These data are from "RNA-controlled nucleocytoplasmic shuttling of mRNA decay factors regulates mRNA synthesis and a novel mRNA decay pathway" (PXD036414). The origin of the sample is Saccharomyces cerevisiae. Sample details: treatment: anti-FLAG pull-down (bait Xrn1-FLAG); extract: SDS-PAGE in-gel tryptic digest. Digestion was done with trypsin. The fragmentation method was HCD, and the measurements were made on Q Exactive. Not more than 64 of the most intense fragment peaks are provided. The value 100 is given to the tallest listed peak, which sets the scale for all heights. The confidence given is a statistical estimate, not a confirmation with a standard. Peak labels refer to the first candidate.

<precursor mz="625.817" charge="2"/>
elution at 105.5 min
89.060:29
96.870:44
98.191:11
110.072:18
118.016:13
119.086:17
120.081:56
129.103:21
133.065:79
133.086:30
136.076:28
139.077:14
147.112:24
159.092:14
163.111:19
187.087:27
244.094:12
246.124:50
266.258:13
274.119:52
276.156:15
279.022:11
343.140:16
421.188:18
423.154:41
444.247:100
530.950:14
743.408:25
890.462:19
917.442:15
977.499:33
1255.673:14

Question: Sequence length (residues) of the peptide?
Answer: 10 residues long.

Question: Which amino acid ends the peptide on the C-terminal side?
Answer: Lysine, written K.

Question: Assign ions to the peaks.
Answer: {"120.081": "immonium F", "129.103": "y1-H2O", "147.112": "y1", "159.092": "immonium W", "246.124": "a2", "274.119": "b2", "276.156": "y2", "343.140": "b3-H2O", "421.188": "int WSF", "444.247": "y4", "743.408": "y6", "977.499": "y8"}

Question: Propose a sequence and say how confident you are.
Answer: SWSFWIPAEK [0.99]

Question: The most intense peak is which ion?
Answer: m/z 444.247, ion y4, the last 4 residues (PAEK), charge 1+.

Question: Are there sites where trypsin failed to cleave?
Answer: No missed cleavages.

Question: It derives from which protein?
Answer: Valine/tyrosine/tryptophan amino-acid permease 1 (TAT1, P38085), residues 554 to 563.